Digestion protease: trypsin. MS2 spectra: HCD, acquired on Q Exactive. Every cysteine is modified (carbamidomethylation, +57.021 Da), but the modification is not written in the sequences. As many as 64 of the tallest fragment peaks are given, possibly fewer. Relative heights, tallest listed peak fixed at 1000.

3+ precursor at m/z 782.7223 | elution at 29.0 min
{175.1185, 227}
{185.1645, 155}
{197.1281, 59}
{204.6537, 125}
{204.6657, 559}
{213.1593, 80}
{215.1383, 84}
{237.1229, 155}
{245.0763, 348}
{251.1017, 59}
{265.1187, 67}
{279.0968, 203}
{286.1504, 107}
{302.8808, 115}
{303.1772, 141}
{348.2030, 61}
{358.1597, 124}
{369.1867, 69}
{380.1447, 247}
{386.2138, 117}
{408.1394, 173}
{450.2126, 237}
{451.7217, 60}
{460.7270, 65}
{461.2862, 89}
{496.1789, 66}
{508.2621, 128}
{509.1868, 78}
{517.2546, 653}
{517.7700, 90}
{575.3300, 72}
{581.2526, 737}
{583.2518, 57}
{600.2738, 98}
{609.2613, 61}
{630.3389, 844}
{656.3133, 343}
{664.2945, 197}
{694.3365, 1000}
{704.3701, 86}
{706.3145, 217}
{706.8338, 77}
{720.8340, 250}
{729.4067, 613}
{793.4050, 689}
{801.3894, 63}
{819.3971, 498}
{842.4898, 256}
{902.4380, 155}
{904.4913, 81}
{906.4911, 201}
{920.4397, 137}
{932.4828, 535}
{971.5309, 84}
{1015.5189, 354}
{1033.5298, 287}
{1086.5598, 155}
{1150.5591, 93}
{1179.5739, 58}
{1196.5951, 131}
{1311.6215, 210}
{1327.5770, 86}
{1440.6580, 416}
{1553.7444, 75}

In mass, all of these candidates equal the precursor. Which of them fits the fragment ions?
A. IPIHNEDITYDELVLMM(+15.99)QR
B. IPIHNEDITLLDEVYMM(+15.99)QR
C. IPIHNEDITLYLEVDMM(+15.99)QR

IPIHNEDITYDELVLMM(+15.99)QR, listed as A. How many b and y ions does each candidate match? 20 for A, 10 for B and 10 for C.

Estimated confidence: high
Matched peaks:
ion	m/z
y1 +R	175.1185
y2 +Q	303.1772
y3 +M(+15.99)	450.2126
y4 +M	581.2526
y5 +L	694.3365
y6 +V	793.4050
y7 +L	906.4911
y9 +DE	1150.5591
b4	461.2862
b5 +N	575.3300
b6 +E	704.3701
b7 +D	819.3971
b8 +I	932.4828
b9 +T	1033.5298
b10 +Y	1196.5951
b11 +D	1311.6215
b11²⁺	656.3133
b12 +E	1440.6580
b12²⁺	720.8340
b13 +L	1553.7444
y2-NH3	286.1504
y3-CH4SO	386.2138
y4-CH4SO	517.2546
y5-CH4SO	630.3389
y6-CH4SO	729.4067
y7-CH4SO	842.4898
y8-CH4SO	971.5309
y9-CH4SO	1086.5598
b7-H2O	801.3894
b9-H2O	1015.5189
b9-H2O²⁺	508.2621
b10-NH3	1179.5739
a8	904.4913
internal LV-CO	185.1645
internal IT-H2O	197.1281
internal LV	213.1593
internal IT	215.1383
internal TY-CO	237.1229
internal ED	245.0763
internal YD-CO	251.1017
internal TY	265.1187
internal YD	279.0968
internal PIH	348.2030
internal EDI	358.1597
internal TYD	380.1447
internal YDE	408.1394
internal HNED	496.1789
internal TYDE	509.1868
internal PIHNED	706.3145